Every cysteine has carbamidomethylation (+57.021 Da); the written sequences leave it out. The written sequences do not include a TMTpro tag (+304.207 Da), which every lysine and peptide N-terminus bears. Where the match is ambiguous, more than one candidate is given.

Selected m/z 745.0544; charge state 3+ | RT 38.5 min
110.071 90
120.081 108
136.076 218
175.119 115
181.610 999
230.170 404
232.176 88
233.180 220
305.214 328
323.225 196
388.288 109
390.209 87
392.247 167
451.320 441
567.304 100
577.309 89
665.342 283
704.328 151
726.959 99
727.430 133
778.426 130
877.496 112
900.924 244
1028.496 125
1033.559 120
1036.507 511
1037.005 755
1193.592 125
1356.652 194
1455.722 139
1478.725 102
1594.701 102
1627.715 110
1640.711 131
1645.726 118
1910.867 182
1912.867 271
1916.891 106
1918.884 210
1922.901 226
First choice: SSGEIVYCGQVFEK and a sodium ion in place of a proton (+21.982 Da), position not fixed by the fragments
Certainty: 0.90
Observed mass: 2232.141 Da
Explained peaks: y1 = 451.32, intact tag = 305.21, b4 = 665.34, imm. Y = 136.08, y8 = 1356.65, b1 = 392.25, y9 = 1455.72, b5 = 778.43, y7 = 1193.59, y6 = 1033.56, b6 = 877.50, imm. F = 120.08

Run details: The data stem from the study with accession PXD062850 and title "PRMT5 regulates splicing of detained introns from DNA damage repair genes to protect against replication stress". The biological source of the sample is Homo sapiens. The study asks why Merkel cell carcinoma cells are sensitive to PRMT5 inhibition. Cells were treated with a PRMT5 inhibitor for 4, 8 or 12 days and profiled by multiplexed TMT proteomics, alongside CRISPR screening and transcriptome analysis of detained intron splicing. Experimental condition: material: Merkel cell carcinoma cells. The proteins had been digested by trypsin. MS2 spectra: HCD, acquired on Orbitrap Eclipse.